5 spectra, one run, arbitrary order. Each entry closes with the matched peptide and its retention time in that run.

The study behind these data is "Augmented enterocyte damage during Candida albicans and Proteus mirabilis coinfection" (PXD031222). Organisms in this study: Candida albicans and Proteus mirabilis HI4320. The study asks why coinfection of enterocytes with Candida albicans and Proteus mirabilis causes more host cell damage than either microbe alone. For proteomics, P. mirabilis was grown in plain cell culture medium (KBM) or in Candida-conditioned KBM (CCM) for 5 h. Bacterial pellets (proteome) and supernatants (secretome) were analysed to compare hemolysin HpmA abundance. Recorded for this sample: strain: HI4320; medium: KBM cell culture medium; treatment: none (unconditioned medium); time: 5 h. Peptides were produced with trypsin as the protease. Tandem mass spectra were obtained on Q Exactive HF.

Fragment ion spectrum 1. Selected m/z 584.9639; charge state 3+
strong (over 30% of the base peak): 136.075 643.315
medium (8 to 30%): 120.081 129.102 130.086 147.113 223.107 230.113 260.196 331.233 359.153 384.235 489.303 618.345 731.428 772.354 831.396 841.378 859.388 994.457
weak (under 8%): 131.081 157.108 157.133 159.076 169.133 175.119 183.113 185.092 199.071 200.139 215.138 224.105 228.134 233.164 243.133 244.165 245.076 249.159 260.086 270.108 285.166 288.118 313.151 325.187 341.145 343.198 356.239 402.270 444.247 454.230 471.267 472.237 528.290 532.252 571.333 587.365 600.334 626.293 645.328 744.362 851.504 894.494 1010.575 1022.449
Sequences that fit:
- RQVSGDESYLESAALK [high]
Fragment ions: 147.113 [y1 +K], 260.196 [y2 +L], 331.233 [y3 +A], 402.270 [y4 +A], 489.303 [y5 +S], 618.345 [y6 +E], 731.428 [y7 +L], 894.494 [y8 +Y], 285.166 [b2 +RQ], 384.235 [b3 +V], 471.267 [b4 +S], 528.290 [b5 +G], 643.315 [b6 +D], 772.354 [b7 +E], 859.388 [b8 +S], 1022.449 [b9 +Y], 129.102 [y1-H2O], 130.086 [y1-NH3], 600.334 [y6-H2O], 626.293 [b6-NH3], 841.378 [b8-H2O], 356.239 [a3], 744.362 [a7], 831.396 [a8], 994.457 [a9], 131.081 [int. SA-CO], 159.076 [int. SA], 200.139 [int. QV-CO], 215.138 [int. LE-CO], 228.134 [int. QV], 230.113 [int. SAA], 243.133 [int. LE], 245.076 [int. DE], 260.086 [int. SGD], 270.108 [int. ESA-H2O], 288.118 [int. ESA], 343.198 [int. SAAL], 359.153 [int. VSGD], 136.075 [immonium Y]
RT (min): 51.6

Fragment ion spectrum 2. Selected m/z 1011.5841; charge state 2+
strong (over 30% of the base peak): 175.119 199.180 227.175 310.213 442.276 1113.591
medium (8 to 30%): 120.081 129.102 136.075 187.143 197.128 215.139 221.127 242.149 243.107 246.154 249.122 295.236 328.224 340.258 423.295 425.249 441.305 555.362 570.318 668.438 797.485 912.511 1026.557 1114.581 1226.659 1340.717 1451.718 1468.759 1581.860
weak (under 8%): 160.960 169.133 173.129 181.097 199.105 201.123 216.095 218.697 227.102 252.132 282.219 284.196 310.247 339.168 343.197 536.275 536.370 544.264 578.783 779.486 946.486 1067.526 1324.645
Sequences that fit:
- LLLTLQNLSNDELLPVAR [high]
Fragment ions: 175.119 [y1 +R], 246.154 [y2 +A], 442.276 [y4 +PV], 555.362 [y5 +L], 668.438 [y6 +L], 797.485 [y7 +E], 912.511 [y8 +D], 1026.557 [y9 +N], 1113.591 [y10 +S], 1226.659 [y11 +L], 1340.717 [y12 +N], 1468.759 [y13 +Q], 1581.860 [y14 +L], 227.175 [b2 +LL], 340.258 [b3 +L], 441.305 [b4 +T], 425.249 [y4-NH3], 779.486 [y7-H2O], 423.295 [b4-H2O], 199.180 [a2], 169.133 [int. PV-CO], 173.129 [int. LS-CO], 187.143 [int. LT-CO], 197.128 [int. PV], 201.123 [int. LS], 215.139 [int. LT], 242.149 [int. LQ], 243.107 [int. QN], 310.213 [int. LPV], 328.224 [int. LLT], 343.197 [int. TLQ]
RT (min): 163.2

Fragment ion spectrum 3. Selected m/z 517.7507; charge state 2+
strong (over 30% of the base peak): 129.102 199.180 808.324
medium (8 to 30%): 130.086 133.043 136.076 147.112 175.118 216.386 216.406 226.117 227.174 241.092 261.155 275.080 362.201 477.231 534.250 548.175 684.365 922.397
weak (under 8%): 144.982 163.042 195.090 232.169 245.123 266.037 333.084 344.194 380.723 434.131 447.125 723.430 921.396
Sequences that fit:
- IIGGC[Carbamidomethyl]GDTNK [high]
Fragment ions: 147.112 [y1 +K], 261.155 [y2 +N], 362.201 [y3 +T], 477.231 [y4 +D], 534.250 [y5 +G], 808.324 [y8 +GGC[Carbamidomethyl]], 921.396 [y9 +I], 227.174 [b2 +II], 129.102 [y1-H2O], 130.086 [y1-NH3], 344.194 [y3-H2O], 199.180 [a2], 275.080 [int. GGC[Carbamidomethyl]], 333.084 [int. C[Carbamidomethyl]GD], 434.131 [int. C[Carbamidomethyl]GDT], 133.043 [immonium C(cam)]
RT (min): 17.9

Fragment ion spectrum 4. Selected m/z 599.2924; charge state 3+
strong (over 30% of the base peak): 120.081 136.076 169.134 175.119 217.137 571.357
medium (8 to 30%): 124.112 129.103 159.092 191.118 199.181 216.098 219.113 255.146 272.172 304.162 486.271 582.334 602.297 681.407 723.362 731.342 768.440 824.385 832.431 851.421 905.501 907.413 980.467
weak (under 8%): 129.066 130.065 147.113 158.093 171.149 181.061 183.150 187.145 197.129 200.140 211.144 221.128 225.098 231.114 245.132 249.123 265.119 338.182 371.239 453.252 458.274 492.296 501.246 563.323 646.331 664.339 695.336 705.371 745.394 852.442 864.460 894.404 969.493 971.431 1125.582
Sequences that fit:
- LMSQFGYHSVM[Oxidation]QVPR [high]
Fragment ions: 175.119 [y1 +R], 272.172 [y2 +P], 371.239 [y3 +V], 646.331 [y5 +M[Oxidation]Q], 745.394 [y6 +V], 832.431 [y7 +S], 969.493 [y8 +H], 245.132 [b2 +LM], 158.093 [y1-NH3], 255.146 [y2-NH3], 582.334 [y5-CH4SO], 681.407 [y6-CH4SO], 768.440 [y7-CH4SO], 1125.582 [y10-CH4SO], 217.137 [a2], 120.081 [immonium F], 136.076 [immonium Y]
RT (min): 65.1

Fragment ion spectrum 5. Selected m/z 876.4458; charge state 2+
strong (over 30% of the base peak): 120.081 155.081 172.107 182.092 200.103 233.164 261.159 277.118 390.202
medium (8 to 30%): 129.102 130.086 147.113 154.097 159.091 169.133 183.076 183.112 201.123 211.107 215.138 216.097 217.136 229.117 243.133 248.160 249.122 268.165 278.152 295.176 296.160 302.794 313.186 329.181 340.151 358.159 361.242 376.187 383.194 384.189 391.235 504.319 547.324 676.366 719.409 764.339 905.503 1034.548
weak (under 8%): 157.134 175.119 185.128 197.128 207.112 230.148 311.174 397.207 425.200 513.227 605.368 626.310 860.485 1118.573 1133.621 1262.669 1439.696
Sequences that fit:
- QAISSFEEALEWLTK [high]
Fragment ions: 147.113 [y1 +K], 248.160 [y2 +T], 361.242 [y3 +L], 547.324 [y4 +W], 676.366 [y5 +E], 860.485 [y7 +AL], 1118.573 [y9 +EE], 1439.696 [y12 +SSF], 200.103 [b2 +QA], 313.186 [b3 +I], 129.102 [y1-H2O], 130.086 [y1-NH3], 230.148 [y2-H2O], 182.092 [b2-H2O], 183.076 [b2-NH3], 295.176 [b3-H2O], 296.160 [b3-NH3], 383.194 [b4-NH3], 172.107 [a2], 120.081 [immonium F], 159.091 [immonium W]
Another precursor seems to contribute: LFEVEVESVNTLLMK [z=2] - 261.159 [b2], 278.152 [y2], 390.202 [b3], 391.235 [y3], 504.319 [y4], 605.368 [y5], 719.409 [y6], 1034.548 [y9], 1133.621 [y10], 1262.669 [y11]
RT (min): 171.0